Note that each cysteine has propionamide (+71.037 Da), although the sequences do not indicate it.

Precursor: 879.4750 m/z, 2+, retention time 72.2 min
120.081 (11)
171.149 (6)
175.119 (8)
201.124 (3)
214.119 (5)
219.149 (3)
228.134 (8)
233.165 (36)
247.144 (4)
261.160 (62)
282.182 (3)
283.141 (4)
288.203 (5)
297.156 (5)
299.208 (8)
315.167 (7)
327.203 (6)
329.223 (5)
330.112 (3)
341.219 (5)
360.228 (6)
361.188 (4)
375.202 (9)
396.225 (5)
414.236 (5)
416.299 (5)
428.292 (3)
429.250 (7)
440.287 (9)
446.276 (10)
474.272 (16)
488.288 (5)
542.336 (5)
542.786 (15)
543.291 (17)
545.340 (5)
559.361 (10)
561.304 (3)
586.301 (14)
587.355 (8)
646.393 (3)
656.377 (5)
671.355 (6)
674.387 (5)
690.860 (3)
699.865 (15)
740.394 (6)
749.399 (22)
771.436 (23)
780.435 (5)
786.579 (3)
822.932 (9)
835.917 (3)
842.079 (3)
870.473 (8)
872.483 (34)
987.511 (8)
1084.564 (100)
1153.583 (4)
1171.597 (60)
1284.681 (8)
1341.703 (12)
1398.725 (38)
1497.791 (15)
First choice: IFVGGLSPDTPEEKIR
Confidence: 0.99
Modifications: none
Molecular formula: C79H128N20O25
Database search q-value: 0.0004
Source protein: Heterogeneous nuclear ribonucleoprotein D0 (HNRNPD, Q14103)
Residues: 184-199
Organism: Homo sapiens
Precursor neutral mass: 1756.935 Da
Residues whose order the peaks leave open: none
Matched peaks:
120.081 (11) = imm(F)
171.149 (6) = ?
175.119 (8) = y1
201.124 (3) = int LS
214.119 (5) = int VGG
219.149 (3) = int FV-CO
228.134 (8) = int GGL
233.165 (36) = a2
247.144 (4) = int FV
261.160 (62) = b2
282.182 (3) = ?
283.141 (4) = ?
288.203 (5) = y2
297.156 (5) = ?
299.208 (8) = ?
315.167 (7) = int GGLS
327.203 (6) = int VGGL
329.223 (5) = ?
330.112 (3) = ?
341.219 (5) = ?
360.228 (6) = b3
361.188 (4) = int FVGG
375.202 (9) = ?
396.225 (5) = ?
414.236 (5) = ?
416.299 (5) = y3
428.292 (3) = ?
429.250 (7) = ?
440.287 (9) = ?
446.276 (10) = a5
474.272 (16) = b5
488.288 (5) = ?
542.336 (5) = ?
542.786 (15) = y9++
543.291 (17) = y9++ M+1
545.340 (5) = y4
559.361 (10) = a6
561.304 (3) = ?
586.301 (14) = y10++
587.355 (8) = b6
646.393 (3) = a7
656.377 (5) = b7-H2O
671.355 (6) = y12++
674.387 (5) = b7
690.860 (3) = y13-H2O++
699.865 (15) = y13++
740.394 (6) = y14-H2O++
749.399 (22) = y14++
771.436 (23) = b8
780.435 (5) = ?
786.579 (3) = ?
822.932 (9) = y15++
835.917 (3) = ?
842.079 (3) = ?
870.473 (8) = parent-H2O++
872.483 (34) = y7
987.511 (8) = b10
1084.564 (100) = b11
1153.583 (4) = y10-H2O
1171.597 (60) = y10
1284.681 (8) = y11
1341.703 (12) = y12
1398.725 (38) = y13
1497.791 (15) = y14

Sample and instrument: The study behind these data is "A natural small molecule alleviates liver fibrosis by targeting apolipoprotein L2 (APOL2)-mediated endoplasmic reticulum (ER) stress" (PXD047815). The biological source of the sample is Homo sapiens. Sample details: strain: LX-2; material: cell lysate; treatment: TGF-β1. The enzyme used for digestion was trypsin. The fragmentation method was HCD, and the measurements were made on Q Exactive.